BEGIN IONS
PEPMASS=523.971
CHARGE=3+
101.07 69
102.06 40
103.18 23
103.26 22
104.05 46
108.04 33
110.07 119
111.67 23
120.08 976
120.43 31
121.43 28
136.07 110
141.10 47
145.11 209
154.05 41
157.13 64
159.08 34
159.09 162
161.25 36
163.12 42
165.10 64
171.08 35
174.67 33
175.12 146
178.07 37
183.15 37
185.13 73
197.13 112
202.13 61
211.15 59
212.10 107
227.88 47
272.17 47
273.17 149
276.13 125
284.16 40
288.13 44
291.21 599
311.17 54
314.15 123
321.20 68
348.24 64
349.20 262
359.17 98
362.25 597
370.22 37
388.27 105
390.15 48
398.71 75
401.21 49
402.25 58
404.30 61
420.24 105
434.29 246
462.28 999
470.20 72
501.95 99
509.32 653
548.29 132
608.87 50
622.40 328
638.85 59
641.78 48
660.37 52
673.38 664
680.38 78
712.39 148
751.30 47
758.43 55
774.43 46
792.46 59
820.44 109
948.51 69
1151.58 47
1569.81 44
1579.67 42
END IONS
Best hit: [iTRAQ4plex]-GFLPNFQLFAK[iTRAQ4plex]
Confidence: almost certain
Modifications: an iTRAQ 4-plex tag on the N-terminus and an iTRAQ 4-plex tag on K11
Formula: C72[13C]6H116N16[15N]2O16
Source protein: Epididymal secretory glutathione peroxidase (Gpx5, P21765)
Location: 127-137
Species: Mus musculus
Precursor neutral mass: 1568.891 Da
Explained peaks:
101.07 → imm Q
120.08 → imm F
145.11 → tag ion
183.15 → internal-LP-CO
202.13 → b1
211.15 → internal-LP
212.10 → internal-PN
276.13 → internal-FQ
291.21 → y1
321.20 → a2
349.20 → b2
359.17 → internal-PNF
362.25 → y2
434.29 → a3
462.28 → b3
509.32 → y3
622.40 → y4
673.38 → b5
792.46 → a6
820.44 → b6
948.51 → b7

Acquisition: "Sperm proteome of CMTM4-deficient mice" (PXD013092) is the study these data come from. The material is from Mus musculus. Recorded for this sample: material: sperm; itraq mix: Cmtm4 knockout and wild type. The protease used was trypsin. The instrument in this experiment was Q Exactive.